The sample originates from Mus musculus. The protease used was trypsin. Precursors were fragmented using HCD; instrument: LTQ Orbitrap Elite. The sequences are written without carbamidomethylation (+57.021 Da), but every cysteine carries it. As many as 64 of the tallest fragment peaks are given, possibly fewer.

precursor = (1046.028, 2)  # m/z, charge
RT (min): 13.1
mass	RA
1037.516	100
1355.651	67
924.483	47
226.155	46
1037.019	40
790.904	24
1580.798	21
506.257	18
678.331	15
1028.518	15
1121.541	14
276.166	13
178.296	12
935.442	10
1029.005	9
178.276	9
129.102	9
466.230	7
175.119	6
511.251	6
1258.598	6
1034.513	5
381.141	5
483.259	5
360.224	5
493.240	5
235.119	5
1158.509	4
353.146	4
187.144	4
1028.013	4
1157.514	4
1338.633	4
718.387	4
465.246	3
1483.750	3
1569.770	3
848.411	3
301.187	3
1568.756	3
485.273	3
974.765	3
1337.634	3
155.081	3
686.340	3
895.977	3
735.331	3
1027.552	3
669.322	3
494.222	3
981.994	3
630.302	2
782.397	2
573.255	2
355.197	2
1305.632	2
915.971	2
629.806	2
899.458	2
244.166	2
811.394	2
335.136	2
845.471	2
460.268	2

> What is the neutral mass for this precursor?
2090.041 Da, the result of (m/z minus 1.00728) times 2.

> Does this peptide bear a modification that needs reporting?
None.

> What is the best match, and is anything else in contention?
QDGPLPKPHSVSLNDTETR, 0.99

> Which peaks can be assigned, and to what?
175.119 [y1], 276.166 [y2], 506.257 [y4], 735.331 [y6], 848.411 [y7], 935.442 [y8], 1034.513 [y9], 1121.541 [y10], 1258.598 [y11], 629.806 [y11 2+], 1355.651 [y12], 678.331 [y12 2+], 1483.750 [y13], 1580.798 [y14], 790.904 [y14 2+], 895.977 [y16 2+], 924.483 [y17 2+], 981.994 [y18 2+], 511.251 [b5], 1337.634 [y12-H2O], 1338.633 [y12-NH3], 669.322 [y12-H2O 2+], 782.397 [y14-NH3 2+], 915.971 [y17-NH3 2+], 381.141 [b4-NH3], 493.240 [b5-H2O], 494.222 [b5-NH3], 718.387 [b7-H2O], 1568.756 [b15-NH3], 483.259 [a5], 1037.019 [prec-H2O 2+], 1037.516 [prec-NH3 2+], 155.081 [int GP], 226.155 [int PK], 235.119 [int PH], 460.268 [int PKPH], 630.302 [y11 2+ M+1], 1569.770 [b15-NH3 M+1]

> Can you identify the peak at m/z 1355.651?
The identity of the m/z 1355.651 peak is y12: the last 12 residues (PHSVSLNDTETR), charge 1+.

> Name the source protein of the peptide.
Vesicle-associated membrane protein-associated protein A (Vapa, Q9WV55), residues 155 to 173.

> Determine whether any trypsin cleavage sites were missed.
No site was missed.

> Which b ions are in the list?
b5.